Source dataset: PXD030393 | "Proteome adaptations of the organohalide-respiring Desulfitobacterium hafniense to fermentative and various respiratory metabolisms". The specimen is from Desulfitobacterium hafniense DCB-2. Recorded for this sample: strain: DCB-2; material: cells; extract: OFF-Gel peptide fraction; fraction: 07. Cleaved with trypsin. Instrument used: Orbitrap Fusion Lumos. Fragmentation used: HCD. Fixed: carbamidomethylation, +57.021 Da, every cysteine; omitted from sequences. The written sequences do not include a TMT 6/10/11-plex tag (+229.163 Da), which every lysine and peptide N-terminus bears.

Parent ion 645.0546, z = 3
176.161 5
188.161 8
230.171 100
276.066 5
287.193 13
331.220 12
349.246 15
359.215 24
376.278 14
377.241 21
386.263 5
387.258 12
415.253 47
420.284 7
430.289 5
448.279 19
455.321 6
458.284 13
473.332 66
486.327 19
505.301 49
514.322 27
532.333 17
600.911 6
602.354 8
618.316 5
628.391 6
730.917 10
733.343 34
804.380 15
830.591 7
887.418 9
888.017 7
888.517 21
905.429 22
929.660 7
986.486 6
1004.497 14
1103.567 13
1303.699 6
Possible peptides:
1. EVCDATVVKPK (99%)
Mods: only the fixed ones
Calculated monoisotopic mass: 1932.1323 Da
Matched intensity: 56%
Bond coverage: 10 of 10
Source protein: Ferrous iron transport protein B (Dhaf_0292, B8G0U1)
Organism: Desulfitobacterium hafniense
Assignments:
176.161 5 (?)
188.161 8 (?)
230.171 100 (tag ion)
276.066 5 (internal-CD)
287.193 13 (?)
331.220 12 (a1+)
349.246 15 (?)
359.215 24 (b1+)
376.278 14 (y1+)
377.241 21 (?)
386.263 5 (?)
387.258 12 (?)
415.253 47 (?)
420.284 7 (?)
430.289 5 (a2+)
448.279 19 (?)
455.321 6 (y2-H2O+)
458.284 13 (b2+)
473.332 66 (y2+)
486.327 19 (?)
505.301 49 (?)
514.322 27 (?)
532.333 17 (?)
600.911 6 (y7++)
602.354 8 (?)
618.316 5 (b3+)
628.391 6 (?)
730.917 10 (b9++)
733.343 34 (b4+)
804.380 15 (b5+)
830.591 7 (y3+)
887.418 9 (b6-H2O+)
888.017 7 (?)
888.517 21 (?)
905.429 22 (b6+)
929.660 7 (y4+)
986.486 6 (b7-H2O+)
1004.497 14 (b7+)
1103.567 13 (b8+)
1303.699 6 (?)